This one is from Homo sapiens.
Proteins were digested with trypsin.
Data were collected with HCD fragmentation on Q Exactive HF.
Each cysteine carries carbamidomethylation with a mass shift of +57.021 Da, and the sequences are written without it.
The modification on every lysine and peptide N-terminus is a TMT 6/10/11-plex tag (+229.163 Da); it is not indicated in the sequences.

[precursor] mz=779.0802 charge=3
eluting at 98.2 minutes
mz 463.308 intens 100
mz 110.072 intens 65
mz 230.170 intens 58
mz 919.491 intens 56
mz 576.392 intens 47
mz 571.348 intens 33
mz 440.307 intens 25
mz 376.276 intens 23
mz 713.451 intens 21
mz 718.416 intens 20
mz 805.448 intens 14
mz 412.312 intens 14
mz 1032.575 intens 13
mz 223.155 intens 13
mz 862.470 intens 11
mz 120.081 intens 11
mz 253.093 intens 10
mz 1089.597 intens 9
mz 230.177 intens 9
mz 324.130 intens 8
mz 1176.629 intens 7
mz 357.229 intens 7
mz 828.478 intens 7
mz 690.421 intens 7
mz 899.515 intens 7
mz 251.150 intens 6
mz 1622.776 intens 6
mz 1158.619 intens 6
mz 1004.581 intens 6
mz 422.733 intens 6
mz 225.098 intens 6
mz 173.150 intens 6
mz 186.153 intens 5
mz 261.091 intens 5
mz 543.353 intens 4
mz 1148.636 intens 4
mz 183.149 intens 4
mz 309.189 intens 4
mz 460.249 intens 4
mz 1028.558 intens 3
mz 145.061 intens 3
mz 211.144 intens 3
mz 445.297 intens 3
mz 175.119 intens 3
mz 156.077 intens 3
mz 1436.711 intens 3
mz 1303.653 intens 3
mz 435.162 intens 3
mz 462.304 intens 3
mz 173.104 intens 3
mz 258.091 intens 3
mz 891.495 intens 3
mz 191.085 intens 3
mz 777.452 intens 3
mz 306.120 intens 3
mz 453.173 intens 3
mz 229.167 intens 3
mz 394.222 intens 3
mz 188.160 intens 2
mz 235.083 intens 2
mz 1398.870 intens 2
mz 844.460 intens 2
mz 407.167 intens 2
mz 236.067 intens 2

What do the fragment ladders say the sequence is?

Neutral mass 2334.219 Da (precursor m/z 779.0802, 3+).

y ions in order from the C-terminus, measured from water plus a proton (19.018):
y1 376.276: +357.258 = K(+229.16)
y2 463.308: +87.032 = S
y3 576.392: +113.084 = L/I
y4 713.451: +137.059 = H
y5 828.478: +115.027 = D
y6 899.515: +71.037 = A
y7 1028.558: +129.043 = E
y? 1303.653: +275.095 = a gap that fits M(+15.99) + Q (order open)
Subtracting the last y ion from MH+: 1031.57 = a stretch that the mass alone does not identify

b series, reading in from the N-terminus, initial value a proton (1.007):
b2 440.307: +439.300 = a gap that fits L/I + P, after taking off the terminal +229.16 (order open)
b3 571.348: +131.041 = M
b4 718.416: +147.068 = F
b5 805.448: +87.032 = S
b6 862.470: +57.022 = G
b7 919.491: +57.021 = G
b8 1032.575: +113.084 = L/I
b9 1089.597: +57.022 = G
b10 1176.629: +87.032 = S
b12 1436.711: +260.082 = a gap that fits E + M (order open)
b? 1622.776: +186.065 = a gap that fits W, or A + D, or E + G (order open)

The complement of y 1028.558 lies 131.05 from b 1176.629: M

Reading, N- to C-terminus: [439.300 Da]MFSGGLGSMEADHLSK (unresolved stretches are given as masses). Leu and Ile weigh the same, so both are written L.

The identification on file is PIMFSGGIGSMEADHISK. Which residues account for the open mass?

The gap of 439.300 is [+229.1629]-PI, calculated 439.300.
Its calculated mass is 2334.212 Da, and the precursor gives 2334.219.

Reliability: confident, 99%
Peak annotations: 376.276 y1; 463.308 y2; 576.392 y3; 713.451 y4; 357.229 y4++; 828.478 y5; 899.515 y6; 1028.558 y7; 1303.653 y10; 440.307 b2; 571.348 b3; 718.416 b4; 805.448 b5; 862.470 b6; 919.491 b7; 1032.575 b8; 1089.597 b9; 1176.629 b10; 1436.711 b12; 1622.776 b14; 445.297 y2-H2O; 223.155 y2-H2O++; 844.460 b6-H2O; 1158.619 b10-H2O; 412.312 a2; 543.353 a3; 690.421 a4; 777.452 a5; 891.495 a7; 1004.581 a8; 1148.636 a10; 145.061 int. SG; 225.098 int. DH-CO; 251.150 int. HI; 253.093 int. DH; 261.091 int. ME; 324.130 int. ADH; 453.173 int. EADH; 110.072 H immonium; 120.081 F immonium; 230.170 whole tag